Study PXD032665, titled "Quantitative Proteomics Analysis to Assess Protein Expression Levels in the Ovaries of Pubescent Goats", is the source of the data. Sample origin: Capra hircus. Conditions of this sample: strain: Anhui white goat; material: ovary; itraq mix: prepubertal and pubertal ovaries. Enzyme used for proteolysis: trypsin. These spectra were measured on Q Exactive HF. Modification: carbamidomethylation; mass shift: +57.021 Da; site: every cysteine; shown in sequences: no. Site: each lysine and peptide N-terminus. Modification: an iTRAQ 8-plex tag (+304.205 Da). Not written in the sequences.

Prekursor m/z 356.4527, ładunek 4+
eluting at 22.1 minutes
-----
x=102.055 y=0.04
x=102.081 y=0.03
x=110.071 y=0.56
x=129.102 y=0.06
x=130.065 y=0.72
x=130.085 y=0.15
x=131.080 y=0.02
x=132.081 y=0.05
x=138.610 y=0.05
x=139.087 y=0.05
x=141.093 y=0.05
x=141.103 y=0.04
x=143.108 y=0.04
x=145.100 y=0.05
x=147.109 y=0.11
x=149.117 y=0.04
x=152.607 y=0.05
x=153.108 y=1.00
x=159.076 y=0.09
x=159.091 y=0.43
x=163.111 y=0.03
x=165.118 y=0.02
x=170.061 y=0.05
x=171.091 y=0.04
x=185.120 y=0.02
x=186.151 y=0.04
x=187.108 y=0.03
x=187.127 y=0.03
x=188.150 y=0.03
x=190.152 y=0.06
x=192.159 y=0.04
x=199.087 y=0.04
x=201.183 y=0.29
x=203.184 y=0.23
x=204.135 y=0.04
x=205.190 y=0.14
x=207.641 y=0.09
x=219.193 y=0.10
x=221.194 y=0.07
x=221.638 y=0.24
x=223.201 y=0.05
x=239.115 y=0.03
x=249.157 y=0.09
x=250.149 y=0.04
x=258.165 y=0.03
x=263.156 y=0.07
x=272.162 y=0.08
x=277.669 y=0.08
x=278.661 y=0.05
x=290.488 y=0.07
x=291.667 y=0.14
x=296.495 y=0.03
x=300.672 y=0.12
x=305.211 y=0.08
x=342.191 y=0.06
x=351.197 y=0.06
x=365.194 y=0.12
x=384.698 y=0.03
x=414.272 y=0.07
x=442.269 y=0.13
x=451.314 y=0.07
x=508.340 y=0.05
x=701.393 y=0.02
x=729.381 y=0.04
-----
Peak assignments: 451.314 [y1 +K], 508.340 [y2 +G], 442.269 [b1 +H], 221.638 [b1++], 272.162 [b2++ +T], 300.672 [b3++ +G], 729.381 [b4 +E], 365.194 [b4++], 263.156 [b2-H2O++], 291.667 [b3-H2O++], 414.272 [a1], 102.055 [imm. E], 110.071 [imm. H], 159.091 [imm. W], 305.211 [intact tag]
Best candidate: HTGEWGK
How sure: firm, 99%
Alternatives: none found
Elemental formula: C50[13C]14H99N17[15N]2O17; Theoretical neutral mass: 1421.7877 Da; Matched intensity: 33%; Precursor neutral mass: 1421.782 Da; Residues whose order the peaks leave open: none